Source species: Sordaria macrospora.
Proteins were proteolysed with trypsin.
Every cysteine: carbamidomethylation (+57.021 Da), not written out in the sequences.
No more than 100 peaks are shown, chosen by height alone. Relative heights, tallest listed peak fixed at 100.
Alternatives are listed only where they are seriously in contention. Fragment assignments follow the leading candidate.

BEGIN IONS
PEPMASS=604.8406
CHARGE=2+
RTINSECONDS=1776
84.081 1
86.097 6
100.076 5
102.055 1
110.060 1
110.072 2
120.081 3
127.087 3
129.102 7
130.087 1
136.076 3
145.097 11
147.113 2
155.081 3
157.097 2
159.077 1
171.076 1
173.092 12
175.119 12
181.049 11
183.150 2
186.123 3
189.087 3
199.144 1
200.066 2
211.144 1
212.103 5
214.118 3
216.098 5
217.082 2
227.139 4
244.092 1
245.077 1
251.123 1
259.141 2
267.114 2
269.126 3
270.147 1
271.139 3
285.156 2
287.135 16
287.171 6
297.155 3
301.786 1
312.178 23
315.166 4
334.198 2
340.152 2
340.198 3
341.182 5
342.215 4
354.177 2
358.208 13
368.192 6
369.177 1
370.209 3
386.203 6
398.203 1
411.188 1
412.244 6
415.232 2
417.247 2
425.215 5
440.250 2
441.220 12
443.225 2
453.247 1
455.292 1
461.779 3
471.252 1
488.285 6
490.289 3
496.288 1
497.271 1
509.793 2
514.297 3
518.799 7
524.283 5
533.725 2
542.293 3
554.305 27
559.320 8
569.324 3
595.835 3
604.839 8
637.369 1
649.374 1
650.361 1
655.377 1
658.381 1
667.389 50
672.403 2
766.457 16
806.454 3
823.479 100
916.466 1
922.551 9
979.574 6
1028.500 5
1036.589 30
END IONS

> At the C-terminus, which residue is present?
The residue is arginine (R).

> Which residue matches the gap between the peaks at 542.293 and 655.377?
The peaks are 113.084 apart, matching leucine or isoleucine (L/I) with residue mass 113.084.

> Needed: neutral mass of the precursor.
With 1.00728 as the proton mass, (m/z − 1.00728) × 2 = 1207.667 Da.

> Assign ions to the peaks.
175.119 (y1 +R), 312.178 (y2 +H), 441.220 (y3 +E), 554.305 (y4 +L), 667.389 (y5 +I), 766.457 (y6 +V), 823.479 (y7 +G), 412.244 (y7^2), 922.551 (y8 +V), 461.779 (y8^2), 979.574 (y9 +G), 490.289 (y9^2), 1036.589 (y10 +G), 518.799 (y10^2), 569.324 (y11^2 +T), 173.092 (b2 +AT), 287.135 (b4 +GG), 386.203 (b5 +V), 443.225 (b6 +G), 542.293 (b7 +V), 655.377 (b8 +I), 649.374 (y5-18), 650.361 (y5-17), 806.454 (y7-17), 509.793 (y10-18^2), 155.081 (b2-18), 212.103 (b3-18), 269.126 (b4-18), 368.192 (b5-18), 425.215 (b6-18), 524.283 (b7-18), 637.369 (b8-18), 145.097 (a2), 259.141 (a4), 358.208 (a5), 415.232 (a6), 514.297 (a7), 595.835 (precursor-18^2), 604.839 (precursor^2), 129.102 (int GV-28), 157.097 (int GV), 159.077 (int TG), 214.118 (int GGV), 216.098 (int TGG), 271.139 (int GGVG), 315.166 (int TGGV), 86.097 (L/I immonium), 102.055 (E immonium), 110.072 (H immonium)

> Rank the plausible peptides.
ATGGVGVILEHR (99%)

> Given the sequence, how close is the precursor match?
Since the calculated m/z is 604.8409, the error works out to -0.6 ppm.